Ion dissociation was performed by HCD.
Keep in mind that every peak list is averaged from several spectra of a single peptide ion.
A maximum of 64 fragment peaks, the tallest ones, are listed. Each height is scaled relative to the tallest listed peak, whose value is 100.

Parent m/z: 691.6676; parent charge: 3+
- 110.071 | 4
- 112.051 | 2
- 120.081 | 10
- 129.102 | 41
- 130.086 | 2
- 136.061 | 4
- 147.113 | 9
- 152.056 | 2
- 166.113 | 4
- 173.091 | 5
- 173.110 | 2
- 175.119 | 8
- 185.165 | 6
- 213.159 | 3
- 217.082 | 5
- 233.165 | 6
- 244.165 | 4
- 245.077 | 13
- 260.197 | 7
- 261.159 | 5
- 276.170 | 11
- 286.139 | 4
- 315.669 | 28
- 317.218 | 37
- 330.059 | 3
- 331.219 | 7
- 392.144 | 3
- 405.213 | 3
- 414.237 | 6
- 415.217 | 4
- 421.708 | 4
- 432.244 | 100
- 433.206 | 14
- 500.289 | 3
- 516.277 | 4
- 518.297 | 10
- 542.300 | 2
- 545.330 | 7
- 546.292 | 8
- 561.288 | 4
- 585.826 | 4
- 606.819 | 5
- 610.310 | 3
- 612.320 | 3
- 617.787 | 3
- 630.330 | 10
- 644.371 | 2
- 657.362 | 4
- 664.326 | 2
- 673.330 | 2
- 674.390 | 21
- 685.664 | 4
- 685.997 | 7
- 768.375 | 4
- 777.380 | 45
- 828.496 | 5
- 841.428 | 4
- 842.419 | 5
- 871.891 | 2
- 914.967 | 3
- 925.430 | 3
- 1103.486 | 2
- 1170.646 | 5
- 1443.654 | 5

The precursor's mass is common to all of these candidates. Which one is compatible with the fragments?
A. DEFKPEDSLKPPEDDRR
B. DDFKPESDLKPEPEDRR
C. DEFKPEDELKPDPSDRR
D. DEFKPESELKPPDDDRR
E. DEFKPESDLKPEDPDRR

Answer: C
Per candidate, the matched b and y ions number 12 for A, 4 for B, 17 for C, 11 for D and 10 for E.

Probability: 99%
Peak identities:
immonium F 120.081
y2++ 166.113
y1 175.119
a2 217.082
b2 245.077
y5++ 315.669
y2 331.219
b3 392.144
internal-EFK 405.213
y7++ 421.708
y9++ 542.300
y14+++ 561.288
y10++ 606.819
y15+++ 610.310
y5-H2O 612.320
y5 630.330
y11++ 664.326
parent-H2O+++ 685.664
parent-NH3+++ 685.997
y13-H2O++ 768.375
y13++ 777.380
y14++ 841.428
b15++ 871.891
y15++ 914.967
b9 1103.486
b12 1443.654